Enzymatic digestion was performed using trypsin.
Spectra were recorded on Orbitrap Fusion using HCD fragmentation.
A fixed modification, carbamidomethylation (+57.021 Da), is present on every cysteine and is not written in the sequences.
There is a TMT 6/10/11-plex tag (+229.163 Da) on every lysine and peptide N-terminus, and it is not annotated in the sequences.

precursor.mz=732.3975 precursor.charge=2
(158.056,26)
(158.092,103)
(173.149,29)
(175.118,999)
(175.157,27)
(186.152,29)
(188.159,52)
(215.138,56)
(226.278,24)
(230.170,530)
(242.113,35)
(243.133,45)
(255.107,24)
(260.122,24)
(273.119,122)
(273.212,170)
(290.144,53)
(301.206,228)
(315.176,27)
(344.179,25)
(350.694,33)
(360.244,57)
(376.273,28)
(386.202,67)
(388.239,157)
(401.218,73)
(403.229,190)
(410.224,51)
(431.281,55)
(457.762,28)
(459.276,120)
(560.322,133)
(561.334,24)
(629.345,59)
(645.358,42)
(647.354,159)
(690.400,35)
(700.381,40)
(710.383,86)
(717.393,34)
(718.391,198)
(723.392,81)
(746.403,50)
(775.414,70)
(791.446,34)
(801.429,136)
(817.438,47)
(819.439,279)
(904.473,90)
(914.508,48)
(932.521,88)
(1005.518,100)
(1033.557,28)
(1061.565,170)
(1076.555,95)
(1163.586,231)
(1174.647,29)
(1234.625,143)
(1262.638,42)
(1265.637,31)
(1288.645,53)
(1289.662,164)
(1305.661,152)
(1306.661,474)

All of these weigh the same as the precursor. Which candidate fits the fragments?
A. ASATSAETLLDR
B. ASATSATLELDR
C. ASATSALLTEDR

B, namely ASATSATLELDR. Matched fragment ions of the b and y series: 18 for A, 20 for B and 16 for C.

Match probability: 99%
Ions assigned: y1-NH3 = 158.092, y1 = 175.118, int. TL = 215.138, tag ion = 230.170, int. SAT-H2O = 242.113, int. LE = 243.133, int. SAT = 260.122, y2-NH3 = 273.119, a1 = 273.212, y2 = 290.144, b1 = 301.206, int. TLE = 344.179, a2 = 360.244, y3-NH3 = 386.202, b2 = 388.239, y3 = 403.229, a3 = 431.281, b3 = 459.276, b4 = 560.322, b5-H2O = 629.345, y5 = 645.358, b5 = 647.354, a6 = 690.400, b6-H2O = 700.381, b6 = 718.391, precursor-H2O 2+ = 723.392, y6 = 746.403, a7 = 791.446, b7-H2O = 801.429, y7 = 817.438, b7 = 819.439, y8 = 904.473, b8-H2O = 914.508, b8 = 932.521, y9 = 1005.518, b9 = 1061.565, y10 = 1076.555, y11 = 1163.586, b10 = 1174.647